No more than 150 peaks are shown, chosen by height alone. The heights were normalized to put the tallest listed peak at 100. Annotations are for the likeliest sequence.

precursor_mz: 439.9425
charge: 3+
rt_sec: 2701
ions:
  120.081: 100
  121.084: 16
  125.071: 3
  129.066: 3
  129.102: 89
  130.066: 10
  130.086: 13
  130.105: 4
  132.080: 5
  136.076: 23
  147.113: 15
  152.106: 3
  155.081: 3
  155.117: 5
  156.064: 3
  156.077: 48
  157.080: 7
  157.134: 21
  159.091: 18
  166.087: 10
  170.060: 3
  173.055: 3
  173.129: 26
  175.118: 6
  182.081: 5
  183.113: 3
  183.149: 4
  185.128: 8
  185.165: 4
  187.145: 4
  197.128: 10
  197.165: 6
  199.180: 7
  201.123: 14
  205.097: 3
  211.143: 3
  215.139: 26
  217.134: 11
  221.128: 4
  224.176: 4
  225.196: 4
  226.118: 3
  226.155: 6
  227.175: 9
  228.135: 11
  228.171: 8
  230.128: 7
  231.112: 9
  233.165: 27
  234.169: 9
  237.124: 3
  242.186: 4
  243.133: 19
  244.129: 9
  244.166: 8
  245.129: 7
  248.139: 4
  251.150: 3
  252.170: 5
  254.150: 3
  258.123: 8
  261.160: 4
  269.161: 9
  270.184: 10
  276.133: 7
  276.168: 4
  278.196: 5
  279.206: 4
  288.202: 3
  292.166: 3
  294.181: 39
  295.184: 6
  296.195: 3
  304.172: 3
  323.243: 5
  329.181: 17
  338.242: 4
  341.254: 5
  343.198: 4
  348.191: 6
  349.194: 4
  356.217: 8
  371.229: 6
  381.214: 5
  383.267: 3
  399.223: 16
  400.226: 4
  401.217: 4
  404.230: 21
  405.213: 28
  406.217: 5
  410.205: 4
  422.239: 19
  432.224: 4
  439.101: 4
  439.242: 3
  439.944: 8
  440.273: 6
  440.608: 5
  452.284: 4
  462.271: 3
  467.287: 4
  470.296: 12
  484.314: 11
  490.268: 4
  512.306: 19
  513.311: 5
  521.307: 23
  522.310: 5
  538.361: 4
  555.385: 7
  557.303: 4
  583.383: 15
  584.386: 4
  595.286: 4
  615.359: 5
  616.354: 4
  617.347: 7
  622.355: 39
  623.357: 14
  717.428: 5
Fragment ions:
147.11  y1
294.18  y2
422.24  y3
521.31  y4
261.16  y4++
622.36  y5
228.17  b2
341.25  b3
470.30  b4
583.38  b5
129.10  y1-H2O
130.09  y1-NH3
276.17  y2-H2O
404.23  y3-H2O
405.21  y3-NH3
717.43  y6-H2O
211.14  b2-NH3
323.24  b3-H2O
452.28  b4-H2O
555.39  a5
439.94  parent+++
329.18  TVQ internal
356.22  LEI internal
371.23  KLE internal
484.31  KLEI internal
120.08  imm(F)
121.08  imm(F) 13C
130.11  y1-H2O 13C
295.18  y2 13C
406.22  y3-NH3 13C
522.31  y4 13C
584.39  b5 13C
623.36  y5 13C
Proposed sequence: VKLEILTVQFK - almost certain
Modified residues: none | Theoretical neutral mass: 1316.8068 Da | Precursor mass error: -0.8 ppm | Backbone bonds with an ion: 9 of 10 | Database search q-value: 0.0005 | Protein match: Beta-1,3-galactosyl-O-glycosyl-glycoprotein beta-1,6-N-acetylglucosaminyltransferase (Gcnt1, Q09324) | Position in protein: 73-83 | Measured neutral mass: 1316.806 Da | Stretches of unproven order: V1-K2

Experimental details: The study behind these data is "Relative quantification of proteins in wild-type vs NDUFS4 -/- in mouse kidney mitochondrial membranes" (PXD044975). Sample origin: Mus musculus. The sample: material: kidney mitochondrial membranes; genotype: wild type; health: healthy; time: age 4-5 weeks. Protein digestion was performed with trypsin. The instrument in this experiment was Q Exactive HF; ions were fragmented by HCD.